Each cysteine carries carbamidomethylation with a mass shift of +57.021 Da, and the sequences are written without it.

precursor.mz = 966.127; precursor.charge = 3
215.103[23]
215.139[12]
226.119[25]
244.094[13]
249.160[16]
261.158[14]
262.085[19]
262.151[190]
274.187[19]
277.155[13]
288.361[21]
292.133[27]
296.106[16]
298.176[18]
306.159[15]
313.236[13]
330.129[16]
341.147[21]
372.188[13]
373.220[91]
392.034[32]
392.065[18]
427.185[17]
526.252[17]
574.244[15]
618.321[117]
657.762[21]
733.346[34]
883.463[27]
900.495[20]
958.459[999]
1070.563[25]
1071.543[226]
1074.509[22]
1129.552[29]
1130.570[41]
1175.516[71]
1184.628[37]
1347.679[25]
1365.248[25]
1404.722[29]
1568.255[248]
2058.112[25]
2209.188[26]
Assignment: DVDPVTQEQYLTCYLLPQDQLDSR
ID confidence: firm, 99%
Other candidates: none
Chemical formula: C125H194N32O45S | Calculated mass: 2895.3597 Da | Cleavages seen: 12 of 23
Annotation: 215.103 is b2 | 215.139 is int. LT | 226.119 is int. PQ | 244.094 is int. QD | 249.160 is int. YL-CO | 262.085 is int. TC | 262.151 is y2 | 277.155 is int. YL | 298.176 is int. PVT | 330.129 is b3 | 341.147 is int. PQD | 427.185 is b4 | 526.252 is b5 | 618.321 is y5 | 733.346 is y6 | 958.459 is y8 | 1071.543 is y9 | 1175.516 is b10 | 1184.628 is y10 | 1347.679 is y11

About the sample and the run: The sample was taken from Schistosoma mansoni. Sample conditions: material: esophageal fragment; time: adult, 45 days after mouse infection. The sample was digested using trypsin.